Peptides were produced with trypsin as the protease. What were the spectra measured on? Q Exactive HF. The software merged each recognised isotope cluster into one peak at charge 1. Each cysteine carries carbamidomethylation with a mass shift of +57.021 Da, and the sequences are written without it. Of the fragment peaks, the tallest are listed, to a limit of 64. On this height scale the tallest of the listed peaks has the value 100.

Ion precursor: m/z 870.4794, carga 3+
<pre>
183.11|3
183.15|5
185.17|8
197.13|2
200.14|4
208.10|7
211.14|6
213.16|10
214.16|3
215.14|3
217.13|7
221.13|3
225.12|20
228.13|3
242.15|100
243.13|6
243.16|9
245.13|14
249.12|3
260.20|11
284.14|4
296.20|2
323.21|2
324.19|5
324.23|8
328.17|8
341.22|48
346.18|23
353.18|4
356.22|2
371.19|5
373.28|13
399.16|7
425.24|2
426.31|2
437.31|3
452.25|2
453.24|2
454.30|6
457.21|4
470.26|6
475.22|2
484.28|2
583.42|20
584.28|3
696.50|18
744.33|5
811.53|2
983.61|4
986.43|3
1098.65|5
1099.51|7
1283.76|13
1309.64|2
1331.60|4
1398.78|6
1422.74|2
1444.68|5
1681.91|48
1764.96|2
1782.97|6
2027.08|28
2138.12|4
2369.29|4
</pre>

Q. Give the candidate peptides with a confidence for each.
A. LQVLEPFTPWDGKDATDLPILIK (99%)

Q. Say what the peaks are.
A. y2 +IK (260.20), y3 +L (373.28), y5 +PI (583.42), y6 +L (696.50), y7 +D (811.53), y9 +AT (983.61), y10 +D (1098.65), y12 +GK (1283.76), y13 +D (1398.78), y15 +PW (1681.91), y16 +T (1782.97), y18 +PF (2027.08), b2 +LQ (242.15), b3 +V (341.22), b4 +L (454.30), y16-18 (1764.96), y19-18 (2138.12), b2-17 (225.12), b3-18 (323.21), b3-17 (324.19), b11-17 (1309.64), a2 (214.16), a4 (426.31), LP-28 internal (183.15), VL-28 internal (185.17), QV-28 internal (200.14), LP internal (211.14), VL internal (213.16), LE-28 internal (215.14), PF-28 internal (217.13), FT-28 internal (221.13), QV internal (228.13), LE internal (243.13), PF internal (245.13), FT internal (249.12), PW internal (284.14), LPI internal (324.23), PFT-18 internal (328.17), PFT internal (346.18), PWD internal (399.16), LPIL internal (437.31), QVLE internal (470.26), EPFT internal (475.22), PWDGK internal (584.28), PFTPWD internal (744.33)

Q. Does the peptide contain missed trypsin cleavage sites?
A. 1, on the C-terminal side of K13.

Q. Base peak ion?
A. m/z 242.15 corresponds to b2, i.e. the first 2 residues (LQ), charge 1+.